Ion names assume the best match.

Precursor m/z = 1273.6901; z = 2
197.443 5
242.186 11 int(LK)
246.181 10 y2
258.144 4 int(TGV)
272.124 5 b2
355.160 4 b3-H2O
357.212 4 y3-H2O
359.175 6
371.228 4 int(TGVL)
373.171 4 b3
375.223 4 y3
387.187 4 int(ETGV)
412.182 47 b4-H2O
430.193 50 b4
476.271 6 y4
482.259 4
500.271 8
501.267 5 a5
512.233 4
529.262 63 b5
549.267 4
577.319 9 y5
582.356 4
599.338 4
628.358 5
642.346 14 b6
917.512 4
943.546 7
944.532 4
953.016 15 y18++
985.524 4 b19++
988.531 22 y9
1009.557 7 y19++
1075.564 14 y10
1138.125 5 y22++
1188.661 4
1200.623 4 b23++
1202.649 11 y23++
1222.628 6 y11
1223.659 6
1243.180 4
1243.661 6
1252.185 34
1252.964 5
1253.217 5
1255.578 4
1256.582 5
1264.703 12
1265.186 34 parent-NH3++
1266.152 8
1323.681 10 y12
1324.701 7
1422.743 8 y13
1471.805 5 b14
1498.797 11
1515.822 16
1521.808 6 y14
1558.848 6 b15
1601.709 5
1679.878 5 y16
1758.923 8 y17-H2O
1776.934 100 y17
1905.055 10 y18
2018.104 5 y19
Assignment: (carb)-VETGVLKPGTVVTFSPSNITTEVK, 0.90
Molecular formula: C113H188N28O38
Intensity explained: 73%
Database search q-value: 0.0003
Measured neutral mass: 2545.366 Da

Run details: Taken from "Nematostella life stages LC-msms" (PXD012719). The sample was prepared from Nematostella vectensis. The enzyme used for digestion was trypsin. Instrument: Q Exactive, HCD.